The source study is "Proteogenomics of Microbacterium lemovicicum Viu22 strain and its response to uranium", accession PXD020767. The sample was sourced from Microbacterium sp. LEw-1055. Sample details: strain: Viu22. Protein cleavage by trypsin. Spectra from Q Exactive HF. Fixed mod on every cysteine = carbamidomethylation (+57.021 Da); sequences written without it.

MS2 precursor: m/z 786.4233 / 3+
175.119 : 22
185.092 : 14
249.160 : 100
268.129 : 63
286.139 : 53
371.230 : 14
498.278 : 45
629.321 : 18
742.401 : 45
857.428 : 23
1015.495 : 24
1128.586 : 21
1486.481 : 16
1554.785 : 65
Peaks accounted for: y(1) = 175.119; y(4) = 498.278; y(5) = 629.321; y(6) = 742.401; y(7) = 857.428; y(9) = 1015.495; y(10) = 1128.586; y(14) = 1554.785; a(2) = 249.160; PS internal = 185.092; PST-H2O internal = 268.129; PST internal = 286.139
Possible identities:
#1 IYPSTIKPLTDISADLMSHVR, probability 90%
Modifications: none
Chemical formula: C105H173N27O32S
Bond coverage: 8 of 20
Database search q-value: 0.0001
Residues the ladder does not order: I1-K7, P8-D11, S13-A14, S18-V20